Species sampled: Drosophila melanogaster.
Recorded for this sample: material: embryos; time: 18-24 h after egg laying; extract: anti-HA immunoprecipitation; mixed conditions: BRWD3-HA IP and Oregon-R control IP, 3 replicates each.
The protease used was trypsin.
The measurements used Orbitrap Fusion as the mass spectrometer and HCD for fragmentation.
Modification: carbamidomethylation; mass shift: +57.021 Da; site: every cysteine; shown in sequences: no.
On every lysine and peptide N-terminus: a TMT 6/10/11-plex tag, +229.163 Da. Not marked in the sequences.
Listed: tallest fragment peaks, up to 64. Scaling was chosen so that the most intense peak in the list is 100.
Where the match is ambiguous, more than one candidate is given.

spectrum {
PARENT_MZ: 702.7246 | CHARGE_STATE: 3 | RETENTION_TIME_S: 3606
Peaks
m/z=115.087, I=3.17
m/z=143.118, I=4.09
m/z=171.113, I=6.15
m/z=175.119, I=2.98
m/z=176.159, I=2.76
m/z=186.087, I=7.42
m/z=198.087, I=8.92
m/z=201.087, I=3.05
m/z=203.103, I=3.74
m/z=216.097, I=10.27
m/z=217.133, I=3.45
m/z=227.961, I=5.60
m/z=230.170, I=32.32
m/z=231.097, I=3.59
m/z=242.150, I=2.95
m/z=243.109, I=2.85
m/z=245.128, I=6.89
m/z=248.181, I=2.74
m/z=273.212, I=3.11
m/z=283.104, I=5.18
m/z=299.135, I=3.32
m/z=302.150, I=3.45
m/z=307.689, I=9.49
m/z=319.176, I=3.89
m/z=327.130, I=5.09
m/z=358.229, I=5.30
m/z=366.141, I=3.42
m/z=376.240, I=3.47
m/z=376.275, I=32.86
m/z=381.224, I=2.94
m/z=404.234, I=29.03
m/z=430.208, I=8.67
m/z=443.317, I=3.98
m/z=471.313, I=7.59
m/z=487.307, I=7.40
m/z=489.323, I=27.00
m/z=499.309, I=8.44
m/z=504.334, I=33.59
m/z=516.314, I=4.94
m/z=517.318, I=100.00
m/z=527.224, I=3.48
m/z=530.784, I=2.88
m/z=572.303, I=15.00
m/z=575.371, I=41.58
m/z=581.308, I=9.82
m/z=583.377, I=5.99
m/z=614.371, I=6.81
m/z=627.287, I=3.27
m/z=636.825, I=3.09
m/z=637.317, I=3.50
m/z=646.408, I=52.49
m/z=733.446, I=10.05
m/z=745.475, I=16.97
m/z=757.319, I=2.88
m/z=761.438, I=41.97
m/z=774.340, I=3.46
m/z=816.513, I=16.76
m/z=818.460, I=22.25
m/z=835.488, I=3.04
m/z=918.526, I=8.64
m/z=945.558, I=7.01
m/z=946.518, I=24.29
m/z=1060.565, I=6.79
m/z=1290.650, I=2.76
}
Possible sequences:
1. SSIPFGQNTEAVAAQK | 0.99
Error: -0.1 ppm; Bonds covered: 14 of 15
What each peak is: 143.118 (AV-CO internal); 171.113 (AV internal); 186.087 (GQ internal); 198.087 (NT-H2O internal); 201.087 (EA internal); 203.103 (TE-CO internal); 216.097 (NT internal); 217.133 (PF-CO internal); 230.170 (intact tag); 231.097 (TE internal); 242.150 (AVA internal); 243.109 (QN internal); 245.128 (PF internal); 302.150 (PFG internal); 376.240 (a2); 376.275 (y1); 404.234 (b2); 430.208 (PFGQ internal); 487.307 (y2-NH3); 489.323 (a3); 499.309 (b3-H2O); 504.334 (y2); 517.318 (b3); 575.371 (y3); 614.371 (b4); 646.408 (y4); 733.446 (a5); 745.475 (y5); 761.438 (b5); 816.513 (y6); 818.460 (b6); 918.526 (a7); 945.558 (y7); 946.518 (b7); 1060.565 (b8); 1290.650 (b10)